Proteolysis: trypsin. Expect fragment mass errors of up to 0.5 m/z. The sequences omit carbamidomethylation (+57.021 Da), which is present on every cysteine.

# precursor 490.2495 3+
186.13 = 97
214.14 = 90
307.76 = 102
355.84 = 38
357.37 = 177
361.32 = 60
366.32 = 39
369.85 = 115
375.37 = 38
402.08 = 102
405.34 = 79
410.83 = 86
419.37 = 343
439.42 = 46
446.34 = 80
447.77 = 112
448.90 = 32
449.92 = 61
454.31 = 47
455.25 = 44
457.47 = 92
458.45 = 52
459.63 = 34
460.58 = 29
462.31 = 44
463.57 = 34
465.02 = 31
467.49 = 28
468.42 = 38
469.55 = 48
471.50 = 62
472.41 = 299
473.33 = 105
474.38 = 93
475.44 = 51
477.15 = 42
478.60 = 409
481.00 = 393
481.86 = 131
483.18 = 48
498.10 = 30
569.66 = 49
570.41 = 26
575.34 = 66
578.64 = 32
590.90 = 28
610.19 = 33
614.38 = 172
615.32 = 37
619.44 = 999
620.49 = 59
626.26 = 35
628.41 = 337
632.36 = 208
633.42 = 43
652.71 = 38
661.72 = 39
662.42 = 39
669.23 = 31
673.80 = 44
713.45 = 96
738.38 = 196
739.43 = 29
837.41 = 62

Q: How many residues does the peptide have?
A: Peptide length = 15 residues.

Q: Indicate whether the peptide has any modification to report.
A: Modifications to report: none.

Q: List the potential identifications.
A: NVVHCGAVGTGQAAK (prob. 0.99)

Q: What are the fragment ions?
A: 186.13 = a2+; 214.14 = b2+; 307.76 = y7-H2O++; 357.37 = y8-H2O++; 366.32 = y8++; 369.85 = b7++; 402.08 = y9++; 419.37 = b8++; 447.77 = b9++; 575.34 = y6+; 590.90 = b12++; 614.38 = y7-H2O+; 619.44 = y13-H2O++; 628.41 = y13++; 632.36 = y7+; 633.42 = y7+ 13C; 713.45 = y8-H2O+; 738.38 = b7+; 739.43 = b7+ 13C; 837.41 = b8+

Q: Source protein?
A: 3-hydroxyisobutyrate dehydrogenase (CGI_10016672, K1PR93), residues 257 to 271; it is shared, with other genes numbering 1.

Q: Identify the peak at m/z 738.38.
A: What appears at m/z 738.38 is b7+, namely the first 7 residues (NVVHCGA), charge 1+.

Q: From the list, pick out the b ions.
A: b2, b7, b8, b9 and b12.